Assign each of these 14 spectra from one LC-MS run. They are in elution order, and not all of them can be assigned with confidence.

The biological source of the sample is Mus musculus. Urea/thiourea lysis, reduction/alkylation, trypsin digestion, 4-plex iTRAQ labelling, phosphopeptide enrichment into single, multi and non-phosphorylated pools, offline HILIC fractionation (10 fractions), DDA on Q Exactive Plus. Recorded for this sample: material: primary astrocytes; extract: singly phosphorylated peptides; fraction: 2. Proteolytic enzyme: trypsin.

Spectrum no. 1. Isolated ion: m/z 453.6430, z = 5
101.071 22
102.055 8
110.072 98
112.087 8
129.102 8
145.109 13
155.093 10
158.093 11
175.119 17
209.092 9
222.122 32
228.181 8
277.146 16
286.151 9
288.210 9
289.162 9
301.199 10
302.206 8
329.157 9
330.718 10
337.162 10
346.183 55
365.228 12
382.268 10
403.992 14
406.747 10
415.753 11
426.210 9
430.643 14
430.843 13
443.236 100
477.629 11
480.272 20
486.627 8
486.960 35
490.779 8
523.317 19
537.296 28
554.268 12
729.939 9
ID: (itraq4)-SK(itraq4)VGS(ph)TENIK(itraq4)HQPGGGR
Conf.: fair, 80%
Close rivals: (itraq4)-SK(itraq4)VGST(ph)ENIK(itraq4)HQPGGGR - speculative, 15%; (itraq4)-S(ph)K(itraq4)VGSTENIK(itraq4)HQPGGGR - speculative, 5%
Marked peaks under the best match: 443.236 y5; 110.072 imm H; 346.183 y4; 222.122 y5++; 537.296 b8-H3PO4++; 101.071 imm Q; 480.272 b7-H3PO4++; 175.119 y1; 145.109 tag ion; 554.268 y6-NH3; 365.228 b5-H3PO4++; 415.753 b6-H3PO4++; 158.093 y1-NH3; 330.718 b4++; 286.151 y6++; 329.157 y4-NH3; 729.939 b10-H3PO4++; 289.162 y3; 426.210 y5-NH3; 490.779 y8++; 112.087 imm R-NH3; 102.055 imm E; 302.206 b3++

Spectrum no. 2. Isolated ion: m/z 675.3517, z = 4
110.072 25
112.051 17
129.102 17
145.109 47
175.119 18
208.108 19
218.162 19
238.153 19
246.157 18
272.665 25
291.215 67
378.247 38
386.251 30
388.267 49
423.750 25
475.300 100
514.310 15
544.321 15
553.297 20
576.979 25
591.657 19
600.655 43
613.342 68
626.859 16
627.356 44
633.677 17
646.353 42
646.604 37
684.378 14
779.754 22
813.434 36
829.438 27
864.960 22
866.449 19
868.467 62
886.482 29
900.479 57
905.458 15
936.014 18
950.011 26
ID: (itraq4)-TAAK(itraq4)GEATAERPGEAAVASS(ph)PSK(itraq4)
Conf.: good, 90%
Mass error: +2.8 ppm
Marked peaks: 475.300 y3; 291.215 y1; 900.479 b16++; 145.109 tag ion; 600.655 b16+++; 378.247 y2; 829.438 b14++; 950.011 b17++; 272.665 y4-H3PO4++; 576.979 b15+++; 423.750 b6++; 864.960 b15++; 553.297 b14+++; 218.162 a1; 238.153 y3++; 246.157 b1; 633.677 b17+++; 544.321 y4-H3PO4

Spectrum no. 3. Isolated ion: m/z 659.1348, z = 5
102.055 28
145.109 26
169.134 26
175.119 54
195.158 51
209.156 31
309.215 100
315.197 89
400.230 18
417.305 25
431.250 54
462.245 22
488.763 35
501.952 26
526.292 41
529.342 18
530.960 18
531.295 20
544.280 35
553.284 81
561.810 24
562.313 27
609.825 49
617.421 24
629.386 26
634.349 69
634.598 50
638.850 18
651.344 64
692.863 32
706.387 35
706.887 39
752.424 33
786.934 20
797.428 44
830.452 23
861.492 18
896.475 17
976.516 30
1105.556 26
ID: (itraq4)-K(itraq4)PDGVK(itraq4)ESTES(ph)SNTTIEDEDVK(itraq4)AR
Conf.: tentative, 45%
Close rivals: (itraq4)-K(itraq4)PDGVK(itraq4)ESTESSNTT(ph)IEDEDVK(itraq4)AR - speculative, 25%; (itraq4)-K(itraq4)PDGVK(itraq4)ESTESS(ph)NTTIEDEDVK(itraq4)AR - speculative, 10%; (itraq4)-K(itraq4)PDGVK(itraq4)ESTESSNT(ph)TIEDEDVK(itraq4)AR - speculative, 5%
Marked peaks under the best match: 309.215 y4++; 315.197 b3++; 553.284 y8++; 651.344 y10-H2O++; 175.119 y1; 431.250 y6++; 609.825 y9++; 488.763 y7++; 544.280 y8-H2O++; 752.424 b10++; 209.156 b1++; 976.516 y7; 102.055 imm E; 1105.556 y8; 629.386 b3; 501.952 b10+++; 145.109 tag ion; 417.305 b1; 617.421 y4; 830.452 b12-H3PO4++; 786.934 b11-H3PO4++; 529.342 b6++; 861.492 y6

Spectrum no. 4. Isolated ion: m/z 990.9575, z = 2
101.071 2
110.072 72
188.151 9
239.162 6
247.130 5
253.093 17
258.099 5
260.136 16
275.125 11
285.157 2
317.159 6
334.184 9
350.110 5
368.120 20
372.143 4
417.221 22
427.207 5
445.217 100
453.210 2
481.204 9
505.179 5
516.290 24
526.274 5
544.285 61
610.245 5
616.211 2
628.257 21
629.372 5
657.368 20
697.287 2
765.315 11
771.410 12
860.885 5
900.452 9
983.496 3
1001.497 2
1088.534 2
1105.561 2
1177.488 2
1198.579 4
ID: (itraq4)-DGQVINETSQHHDDLE
Conf.: firm, 99%
Mass error: +3.1 ppm
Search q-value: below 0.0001
Marked peaks: 445.217 b3; 110.072 imm H; 544.285 b4; 516.290 a4; 417.221 a3; 628.257 y5; 368.120 internal-HDD; 657.368 b5; 253.093 internal-HD; 260.136 b1; 771.410 b6; 275.125 internal-HH; 765.315 y6; 481.204 internal-HDDL; 900.452 b7; 317.159 b2; 247.130 internal-HH-CO; 427.207 b3-H2O; 505.179 internal-HHDD; 526.274 b4-H2O; 629.372 a5; 860.885 b14++; 610.245 y5-H2O; 1198.579 b10-H2O; 983.496 b8-H2O; 1088.534 b9; 1001.497 b8; 101.071 imm Q; 285.157 internal-GQV

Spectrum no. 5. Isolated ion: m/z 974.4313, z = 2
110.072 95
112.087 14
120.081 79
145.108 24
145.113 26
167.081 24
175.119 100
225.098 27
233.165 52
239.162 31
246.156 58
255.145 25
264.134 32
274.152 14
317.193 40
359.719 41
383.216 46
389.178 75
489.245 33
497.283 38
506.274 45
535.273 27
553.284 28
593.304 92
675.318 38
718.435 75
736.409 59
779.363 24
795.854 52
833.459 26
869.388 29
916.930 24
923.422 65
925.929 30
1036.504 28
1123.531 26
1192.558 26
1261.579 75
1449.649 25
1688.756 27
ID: (itraq4)-THSTSS(ph)SIGSGESPFSR
Conf.: fair, 70%
Close rivals: (itraq4)-THSTSSS(ph)IGSGESPFSR - speculative, 10%; (itraq4)-THSTS(ph)SSIGSGESPFSR - speculative, 5%; (itraq4)-THST(ph)SSSIGSGESPFSR - speculative, 5%
Marked peaks under the best match: 175.119 y1; 110.072 imm H; 593.304 y5; 120.081 imm F; 923.422 y9; 246.156 b1; 383.216 b2; 506.274 y4; 489.245 y4-NH3; 553.284 b4-H2O; 1036.504 y10; 225.098 internal-HS; 1192.558 y12-H3PO4; 1123.531 y11; 145.108 tag ion; 779.363 y7; 112.087 imm R-NH3

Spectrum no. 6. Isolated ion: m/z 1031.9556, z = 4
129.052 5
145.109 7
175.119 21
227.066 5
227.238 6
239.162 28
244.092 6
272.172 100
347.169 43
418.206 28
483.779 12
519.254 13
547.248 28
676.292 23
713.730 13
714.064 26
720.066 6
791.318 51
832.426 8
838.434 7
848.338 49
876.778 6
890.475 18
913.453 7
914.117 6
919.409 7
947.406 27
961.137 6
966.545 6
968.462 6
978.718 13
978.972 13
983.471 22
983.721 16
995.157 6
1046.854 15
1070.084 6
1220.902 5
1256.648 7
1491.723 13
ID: (itraq4)-SDAEEDGVTGS(ph)QDEEDSK(itraq4)PK(itraq4)AEEDEILNRS(ph)PR
Conf.: tentative, 60%
Close rivals: (itraq4)-SDAEEDGVT(ph)GSQDEEDSK(itraq4)PK(itraq4)AEEDEILNRS(ph)PR - speculative, 25%
Marked peaks under the best match: 272.172 y2; 791.318 b6; 848.338 b7; 347.169 b2; 418.206 b3; 547.248 b4; 947.406 b8; 676.292 b5; 175.119 y1; 890.475 y14-H3PO4++; 519.254 a4; 483.779 y8-H3PO4++; 145.109 tag ion; 919.409 a8; 1256.648 y19-H3PO4++; 966.545 y8-H3PO4; 1070.084 y16-H3PO4++; 244.092 internal-QD

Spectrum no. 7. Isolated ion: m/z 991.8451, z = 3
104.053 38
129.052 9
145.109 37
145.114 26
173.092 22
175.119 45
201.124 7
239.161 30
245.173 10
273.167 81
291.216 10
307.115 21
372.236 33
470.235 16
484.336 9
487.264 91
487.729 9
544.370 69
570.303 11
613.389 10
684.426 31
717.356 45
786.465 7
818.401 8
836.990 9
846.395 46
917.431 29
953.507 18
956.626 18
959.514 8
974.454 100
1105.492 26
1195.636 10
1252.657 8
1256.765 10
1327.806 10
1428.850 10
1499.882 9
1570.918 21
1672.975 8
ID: (itraq4)-QVDTEEAGMVTAATASNVK(itraq4)AS(ph)PK(itraq4)R
Conf.: firm, 99%
Mass error: +4.4 ppm
Marked peaks: 974.454 b8; 487.264 b3; 273.167 b1; 544.370 y3; 846.395 b6; 175.119 y1; 717.356 b5; 104.053 imm M; 145.109 tag ion; 372.236 b2; 684.426 y5-H3PO4; 917.431 b7; 1105.492 b9; 173.092 internal-TA; 1570.918 y13-H3PO4; 956.626 y6-H3PO4; 470.235 b3-NH3; 570.303 b4-H2O; 1428.850 y11-H3PO4; 1256.765 y9-H3PO4; 1327.806 y10-H3PO4; 245.173 a1; 613.389 y4-H3PO4; 1499.882 y12-H3PO4; 1252.657 y22-H3PO4++; 818.401 a6; 201.124 internal-VT

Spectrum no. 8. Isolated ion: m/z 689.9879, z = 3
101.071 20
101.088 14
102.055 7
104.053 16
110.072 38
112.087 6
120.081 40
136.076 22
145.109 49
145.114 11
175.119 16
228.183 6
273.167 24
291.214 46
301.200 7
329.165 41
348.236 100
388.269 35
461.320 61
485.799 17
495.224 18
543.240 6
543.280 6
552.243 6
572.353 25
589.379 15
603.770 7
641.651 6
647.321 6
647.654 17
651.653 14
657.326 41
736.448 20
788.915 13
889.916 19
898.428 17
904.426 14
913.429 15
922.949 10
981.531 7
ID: (itraq4)-QS(ph)SSSRDDNMFQIGK(itraq4)
Conf.: speculative, 35%
Close rivals: (itraq4)-QSS(ph)SSRDDNMFQIGK(itraq4) - speculative, 25%; (itraq4)-QSSSS(ph)RDDNMFQIGK(itraq4) - speculative, 20%; (itraq4)-QSSS(ph)SRDDNMFQIGK(itraq4) - speculative, 15%
Marked peaks under the best match: 348.236 y2; 461.320 y3; 145.109 tag ion; 291.214 y1; 657.326 prec-H3PO4+++; 120.081 imm F; 572.353 y4-NH3; 273.167 b1; 736.448 y5; 101.071 imm Q; 495.224 b8-H3PO4++; 104.053 imm M; 589.379 y4; 981.531 y7; 112.087 imm R-NH3; 552.243 b9-H3PO4++

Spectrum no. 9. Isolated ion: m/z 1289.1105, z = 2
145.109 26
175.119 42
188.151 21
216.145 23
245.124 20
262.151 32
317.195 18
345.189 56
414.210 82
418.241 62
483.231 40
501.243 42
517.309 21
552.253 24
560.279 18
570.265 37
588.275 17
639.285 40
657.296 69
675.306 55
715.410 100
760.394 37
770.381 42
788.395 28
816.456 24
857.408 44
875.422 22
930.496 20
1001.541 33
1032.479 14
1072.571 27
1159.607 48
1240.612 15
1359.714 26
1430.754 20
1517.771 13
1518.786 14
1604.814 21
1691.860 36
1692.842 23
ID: (itraq4)-AES(ph)SSSISSSASLSAANTPTVGVSR
Conf.: fair, 80%
Close rivals: (itraq4)-AESS(ph)SSISSSASLSAANTPTVGVSR - speculative, 5%
Marked peaks under the best match: 715.410 y7; 414.210 b3-H3PO4; 418.241 y4; 345.189 b2; 675.306 b6-H3PO4; 1159.607 y12; 501.243 b4-H3PO4; 175.119 y1; 1691.860 y18; 1001.541 y10; 262.151 y2; 788.395 b7-H3PO4; 1072.571 y11; 145.109 tag ion; 1359.714 y14; 816.456 y8; 216.145 b1; 875.422 b8-H3PO4; 188.151 a1; 517.309 y5; 1604.814 y17; 1430.754 y15; 245.124 y2-NH3; 930.496 y9; 317.195 a2; 588.275 b5-H3PO4; 1518.786 y16 isotope; 1517.771 y16

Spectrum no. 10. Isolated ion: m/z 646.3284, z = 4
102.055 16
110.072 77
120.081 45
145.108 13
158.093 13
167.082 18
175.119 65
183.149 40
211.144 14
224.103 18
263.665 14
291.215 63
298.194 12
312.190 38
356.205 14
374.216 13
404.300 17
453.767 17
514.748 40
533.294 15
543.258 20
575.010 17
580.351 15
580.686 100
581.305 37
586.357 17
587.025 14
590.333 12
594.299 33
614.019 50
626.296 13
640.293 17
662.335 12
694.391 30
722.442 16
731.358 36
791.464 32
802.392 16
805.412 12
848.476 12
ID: (itraq4)-RQPPVSPLTLS(ph)PGPEAHQGFSR
Conf.: fair, 80%
Close rivals: (itraq4)-RQPPVS(ph)PLTLSPGPEAHQGFSR - speculative, 15%
Marked peaks under the best match: 110.072 imm H; 175.119 y1; 120.081 imm F; 183.149 internal-PL-CO; 514.748 y9++; 312.190 b4++; 731.358 y6; 594.299 y5; 791.464 b6-H2O; 543.258 y10++; 453.767 b7++; 722.442 b5; 802.392 y7; 102.055 imm E; 211.144 internal-PL; 263.665 b3++; 626.296 y12-H3PO4++; 158.093 y1-NH3; 145.108 tag ion

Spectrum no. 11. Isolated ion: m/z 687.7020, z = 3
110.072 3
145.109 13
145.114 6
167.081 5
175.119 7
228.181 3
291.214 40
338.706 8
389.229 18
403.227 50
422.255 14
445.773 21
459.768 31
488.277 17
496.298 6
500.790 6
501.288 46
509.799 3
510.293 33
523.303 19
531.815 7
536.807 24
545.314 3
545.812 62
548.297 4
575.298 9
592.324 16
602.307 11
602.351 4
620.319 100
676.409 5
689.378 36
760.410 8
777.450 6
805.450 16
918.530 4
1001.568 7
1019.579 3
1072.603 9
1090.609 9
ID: (itraq4)-MQK(itraq4)EITALAPS(ph)TMK(itraq4)
Conf.: firm, 98%
Mass error: +3.2 ppm
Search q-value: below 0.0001
Marked peaks: 545.812 b7++; 403.227 b4++; 501.288 b6-H2O++; 291.214 y1; 689.378 y5-H3PO4; 510.293 b6++; 459.768 b5++; 536.807 b7-H2O++; 523.303 y3; 592.324 y4-H3PO4; 805.450 b4; 422.255 y2; 145.109 tag ion; 1072.603 b7-H2O; 1090.609 b7; 338.706 b3++; 760.410 y6-H3PO4; 1001.568 b6-H2O; 777.450 a4; 676.409 b3; 918.530 b5; 602.351 b8++; 1019.579 b6

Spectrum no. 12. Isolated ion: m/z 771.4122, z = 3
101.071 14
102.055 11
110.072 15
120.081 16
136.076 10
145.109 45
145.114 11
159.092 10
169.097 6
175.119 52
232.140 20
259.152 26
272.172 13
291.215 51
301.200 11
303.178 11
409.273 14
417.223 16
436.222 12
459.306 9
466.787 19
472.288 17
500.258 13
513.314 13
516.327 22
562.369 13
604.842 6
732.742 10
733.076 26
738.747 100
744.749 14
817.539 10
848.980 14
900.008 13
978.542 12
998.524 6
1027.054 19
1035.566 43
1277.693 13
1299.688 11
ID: (itraq4)-NSATFK(itraq4)S(ph)FEDRVGTIK(itraq4)
Conf.: fair, 70%
Close rivals: (itraq4)-NSAT(ph)FK(itraq4)SFEDRVGTIK(itraq4) - speculative, 15%
Marked peaks under the best match: 738.747 prec-H3PO4+++; 291.215 y1; 145.109 tag ion; 259.152 b1; 466.787 y7++; 417.223 b3; 120.081 imm F; 848.980 y12-H3PO4++; 409.273 y6++; 1277.693 y10-H3PO4; 562.369 y4; 500.258 b4-H2O; 978.542 y15-H3PO4++; 102.055 imm E; 817.539 y6; 604.842 y9++

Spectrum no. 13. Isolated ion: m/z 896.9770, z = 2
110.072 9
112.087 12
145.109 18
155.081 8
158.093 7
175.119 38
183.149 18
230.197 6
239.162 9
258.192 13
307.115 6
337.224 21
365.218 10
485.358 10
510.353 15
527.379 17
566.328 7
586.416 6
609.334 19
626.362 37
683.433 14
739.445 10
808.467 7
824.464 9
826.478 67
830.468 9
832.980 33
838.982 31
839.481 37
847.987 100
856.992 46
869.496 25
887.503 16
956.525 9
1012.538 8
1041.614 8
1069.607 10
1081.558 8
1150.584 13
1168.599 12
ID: (itraq4)-LLRSS(ph)ADSLPGPISR
Conf.: good, 90%
Close rivals: (itraq4)-LLRS(ph)SADSLPGPISR - speculative, 5%
Mass error: +1.6 ppm
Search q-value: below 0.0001
Marked peaks under the best match: 847.987 prec-H3PO4++; 826.478 y8; 175.119 y1; 626.362 y6; 869.496 b7-H3PO4; 609.334 y6-NH3; 145.109 tag ion; 527.379 b3; 510.353 b3-NH3; 683.433 b5-H3PO4; 258.192 b1; 112.087 imm R-NH3; 1168.599 y12-H3PO4; 739.445 y7; 1069.607 b9-H3PO4; 365.218 internal-LPGP; 956.525 b8-H3PO4; 1081.558 y11-H3PO4; 155.081 internal-PG; 1012.538 y10; 808.467 y8-H2O; 158.093 y1-NH3; 230.197 a1

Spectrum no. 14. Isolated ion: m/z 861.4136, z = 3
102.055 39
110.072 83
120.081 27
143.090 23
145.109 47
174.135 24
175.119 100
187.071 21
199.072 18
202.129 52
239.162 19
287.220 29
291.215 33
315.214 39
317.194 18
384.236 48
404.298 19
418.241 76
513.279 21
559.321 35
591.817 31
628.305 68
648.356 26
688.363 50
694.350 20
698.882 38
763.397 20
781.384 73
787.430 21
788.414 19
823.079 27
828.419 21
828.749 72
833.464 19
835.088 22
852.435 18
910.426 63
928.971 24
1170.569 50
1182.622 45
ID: (itraq4)-GLS(ph)EDTTEETLK(itraq4)ESFEGSVR
Conf.: firm, 99%
Mass error: +5.8 ppm
Marked peaks: 175.119 y1; 418.241 y4; 781.384 y7; 828.749 prec-H3PO4+++; 628.305 b5-H3PO4; 910.426 y8; 202.129 b1; 384.236 b3-H3PO4; 145.109 tag ion; 1182.622 y9; 102.055 imm E; 315.214 b2; 698.882 y11++; 591.817 y9++; 287.220 a2; 120.081 imm F; 648.356 y10++; 928.971 y15++; 174.135 a1; 513.279 b4-H3PO4; 187.071 internal-EG; 763.397 y12++; 694.350 y6; 852.435 b13-H3PO4++